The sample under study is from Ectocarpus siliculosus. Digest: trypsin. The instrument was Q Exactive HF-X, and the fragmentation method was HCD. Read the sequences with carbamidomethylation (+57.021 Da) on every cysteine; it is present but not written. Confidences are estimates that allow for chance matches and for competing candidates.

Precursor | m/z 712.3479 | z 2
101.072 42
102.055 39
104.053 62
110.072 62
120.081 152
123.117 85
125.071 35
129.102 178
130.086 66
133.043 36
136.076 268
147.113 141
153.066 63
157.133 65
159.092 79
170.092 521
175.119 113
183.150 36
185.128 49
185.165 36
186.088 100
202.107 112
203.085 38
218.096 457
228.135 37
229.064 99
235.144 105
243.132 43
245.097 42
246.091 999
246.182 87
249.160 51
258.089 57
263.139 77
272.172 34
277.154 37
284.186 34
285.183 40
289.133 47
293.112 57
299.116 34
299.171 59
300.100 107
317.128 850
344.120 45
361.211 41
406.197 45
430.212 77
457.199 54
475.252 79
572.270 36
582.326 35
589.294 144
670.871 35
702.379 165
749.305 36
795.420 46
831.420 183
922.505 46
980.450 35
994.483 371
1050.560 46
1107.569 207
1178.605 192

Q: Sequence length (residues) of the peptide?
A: A total of 12 residues.

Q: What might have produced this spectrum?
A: NMALYELNNDVK (prob. 99%)

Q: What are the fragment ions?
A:
102.06 → imm(E)
104.05 → imm(M)
129.10 → y_1-H2O+
130.09 → y_1-NH3+
136.08 → imm(Y)
147.11 → y_1+
157.13 → int. AL-CO
185.13 → int. AL
203.09 → int. MA
218.10 → a_2+
228.14 → int. LN
229.06 → b_2-NH3+
243.13 → int. EL
246.09 → b_2+
246.18 → y_2+
249.16 → int. LY-CO
277.15 → int. LY
289.13 → a_3+
293.11 → int. YE
299.12 → b_3-H2O+
300.10 → b_3-NH3+
317.13 → b_3+
344.12 → int. NND
361.21 → y_3+
406.20 → int. LYE
430.21 → b_4+
475.25 → y_4+
572.27 → y_5-NH3+
589.29 → y_5+
702.38 → y_6+
831.42 → y_7+
994.48 → y_8+
1107.57 → y_9+
1178.61 → y_10+

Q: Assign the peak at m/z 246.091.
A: Identity of m/z 246.091: b_2+ - the first 2 residues (NM), charge 1+.

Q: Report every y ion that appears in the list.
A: y1, y2, y3, y4, y5, y6, y7, y8, y9 and y10.